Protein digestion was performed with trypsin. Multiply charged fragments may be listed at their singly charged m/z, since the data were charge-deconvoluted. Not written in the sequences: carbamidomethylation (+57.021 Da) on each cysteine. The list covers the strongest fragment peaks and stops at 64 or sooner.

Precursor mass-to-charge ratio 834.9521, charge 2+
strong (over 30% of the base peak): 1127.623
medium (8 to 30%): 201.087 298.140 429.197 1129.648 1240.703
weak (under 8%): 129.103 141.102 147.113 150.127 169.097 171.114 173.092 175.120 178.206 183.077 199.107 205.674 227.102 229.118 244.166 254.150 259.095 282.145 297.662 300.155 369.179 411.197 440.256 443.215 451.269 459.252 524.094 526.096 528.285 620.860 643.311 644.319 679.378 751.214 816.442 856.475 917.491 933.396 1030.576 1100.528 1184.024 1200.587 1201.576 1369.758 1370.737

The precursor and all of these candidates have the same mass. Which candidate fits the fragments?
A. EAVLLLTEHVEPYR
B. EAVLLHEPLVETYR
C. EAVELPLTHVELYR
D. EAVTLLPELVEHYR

C.

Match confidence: 99%
Fragment matches: [(175.12, "y1 +R"), (451.27, "y3 +LY"), (679.38, "y5 +VE"), (816.44, "y6 +H"), (917.49, "y7 +T"), (459.25, "y7²⁺"), (1030.58, "y8 +L"), (1127.62, "y9 +P"), (1240.70, "y10 +L"), (620.86, "y10²⁺"), (1369.76, "y11 +E"), (201.09, "b2 +EA"), (300.16, "b3 +V"), (429.20, "b4 +E"), (183.08, "b2-H2O"), (282.15, "b3-H2O"), (411.20, "b4-H2O"), (173.09, "a2"), (171.11, "internal AV"), (229.12, "internal VE")]